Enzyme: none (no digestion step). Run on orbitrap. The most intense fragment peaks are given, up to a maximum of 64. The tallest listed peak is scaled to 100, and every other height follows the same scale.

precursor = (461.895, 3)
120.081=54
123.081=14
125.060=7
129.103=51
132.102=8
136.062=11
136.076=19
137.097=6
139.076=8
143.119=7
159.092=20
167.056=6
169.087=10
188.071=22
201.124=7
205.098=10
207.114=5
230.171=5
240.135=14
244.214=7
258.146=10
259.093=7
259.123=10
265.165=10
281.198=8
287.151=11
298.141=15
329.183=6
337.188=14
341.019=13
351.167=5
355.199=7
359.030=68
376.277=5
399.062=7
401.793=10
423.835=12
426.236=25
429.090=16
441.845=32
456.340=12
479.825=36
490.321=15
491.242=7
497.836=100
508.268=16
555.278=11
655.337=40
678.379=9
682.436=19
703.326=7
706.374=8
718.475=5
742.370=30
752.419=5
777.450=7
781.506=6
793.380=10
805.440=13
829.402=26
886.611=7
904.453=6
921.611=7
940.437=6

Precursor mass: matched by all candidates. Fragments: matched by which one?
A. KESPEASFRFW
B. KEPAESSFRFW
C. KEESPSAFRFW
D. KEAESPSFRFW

The answer is B. b and y ion matches: 5 for A, 9 for B, 4 for C and 6 for D.

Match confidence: near certain
Identified fragments:
immonium F	120.081
immonium W	159.092
y1	205.098
b2-H2O	240.135
b2	258.146
int. EPA	298.141
b3-H2O	337.188
b3	355.199
b4	426.236
y3-NH3	491.242
y3	508.268
b5	555.278
y4	655.337
y5	742.370
y6	829.402
y7-H2O	940.437